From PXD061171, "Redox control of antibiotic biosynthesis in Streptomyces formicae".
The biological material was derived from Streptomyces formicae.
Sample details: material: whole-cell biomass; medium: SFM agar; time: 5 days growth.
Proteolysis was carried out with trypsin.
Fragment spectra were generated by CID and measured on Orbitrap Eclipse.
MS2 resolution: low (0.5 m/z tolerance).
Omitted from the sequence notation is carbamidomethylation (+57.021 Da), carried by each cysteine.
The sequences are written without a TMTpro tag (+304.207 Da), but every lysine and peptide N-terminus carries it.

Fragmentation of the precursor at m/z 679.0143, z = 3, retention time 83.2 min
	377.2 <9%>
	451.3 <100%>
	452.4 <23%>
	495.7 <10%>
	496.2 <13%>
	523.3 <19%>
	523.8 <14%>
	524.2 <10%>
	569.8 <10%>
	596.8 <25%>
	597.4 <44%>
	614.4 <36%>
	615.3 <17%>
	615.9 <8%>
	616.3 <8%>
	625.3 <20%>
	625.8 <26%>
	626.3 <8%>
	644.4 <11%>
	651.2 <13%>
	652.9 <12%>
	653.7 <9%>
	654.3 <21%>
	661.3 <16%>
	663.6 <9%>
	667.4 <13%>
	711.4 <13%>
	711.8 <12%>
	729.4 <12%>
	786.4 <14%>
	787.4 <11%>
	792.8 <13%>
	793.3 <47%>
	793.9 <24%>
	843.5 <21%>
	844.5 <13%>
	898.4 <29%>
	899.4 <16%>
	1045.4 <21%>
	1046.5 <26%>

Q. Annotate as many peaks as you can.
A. 451.3 -> y_1, 452.4 -> y_1 isotope, 496.2 -> y_6++, 523.3 -> b_6++, 569.8 -> y_7++, 596.8 -> b_7++, 614.4 -> y_2, 615.3 -> y_2 isotope, 625.3 -> b_8++, 729.4 -> y_3, 786.4 -> y_4, 793.3 -> b_11++, 843.5 -> y_5, 844.5 -> y_5 isotope, 898.4 -> b_5, 899.4 -> b_5 isotope, 1045.4 -> b_6

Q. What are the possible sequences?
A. EYSDVFFGGDYK (very high)

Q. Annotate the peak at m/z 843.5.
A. It is y_5 at m/z 843.5: the last 5 residues (GGDYK), charge 1+.

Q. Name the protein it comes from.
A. Hercynine oxygenase (egtB, A0A291QM18), residues 387 to 398.

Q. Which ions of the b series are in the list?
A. b5, b6, b7, b8 and b11.

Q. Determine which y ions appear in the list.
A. y1, y2, y3, y4, y5, y6 and y7.